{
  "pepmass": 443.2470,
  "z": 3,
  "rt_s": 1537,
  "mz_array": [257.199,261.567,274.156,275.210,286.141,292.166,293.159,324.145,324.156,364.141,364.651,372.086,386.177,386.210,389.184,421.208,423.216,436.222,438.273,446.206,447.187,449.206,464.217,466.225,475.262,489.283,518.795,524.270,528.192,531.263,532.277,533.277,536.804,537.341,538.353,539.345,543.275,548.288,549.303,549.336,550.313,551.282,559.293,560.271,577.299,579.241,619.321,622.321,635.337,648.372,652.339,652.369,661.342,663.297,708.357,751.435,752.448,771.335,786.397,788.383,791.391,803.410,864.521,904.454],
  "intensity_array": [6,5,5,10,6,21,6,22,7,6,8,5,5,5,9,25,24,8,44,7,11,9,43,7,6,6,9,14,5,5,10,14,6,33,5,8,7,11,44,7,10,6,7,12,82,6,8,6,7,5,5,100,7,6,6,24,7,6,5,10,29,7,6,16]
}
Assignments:
- y2 +KK, 275.21
- y3 +Y, 438.27
- y4 +V, 537.34
- y5 +D, 652.37
- y6 +V, 751.44
- y7 +L, 864.52
- y9(2+) +N[Deamidated]G, 518.80
- b2 +KY, 292.17
- b4 +N[Deamidated]G, 464.22
- b5 +L, 577.30
- b7 +VD, 791.39
- y2-H2O, 257.20
- y5-NH3, 635.34
- b2-H2O, 274.16
- b3-H2O, 389.18
- b4-H2O, 446.21
- b4-NH3, 447.19
- b5-H2O, 559.29
- b5-NH3, 560.27
- a4, 436.22
- a5, 549.30
- int N[Deamidated]GL, 286.14
- int YN[Deamidated]GL, 449.21
Match: KYN[Deamidated]GLVDVYKK
Reliability: fairly confident
Modified residues: deamidation on N3; Elemental formula: C62H98N14O18; Calculated mass: 1326.7184 Da; Mass error: +0.6 ppm; Bond coverage: 7 of 10; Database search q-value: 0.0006; Protein: ADP/ATP translocase (EDS130_LOCUS9690, A0A813ZHV1); Protein positions: 158-168; Neutral mass: 1326.719 Da; Order not shown by the fragments: K1-Y2, N3-G4

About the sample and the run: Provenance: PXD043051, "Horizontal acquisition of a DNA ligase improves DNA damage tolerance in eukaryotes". Species: Adineta vaga. Conditions of this sample: material: whole animal soluble protein extract. Proteins were proteolysed with trypsin. The instrument in this experiment was timsTOF Pro.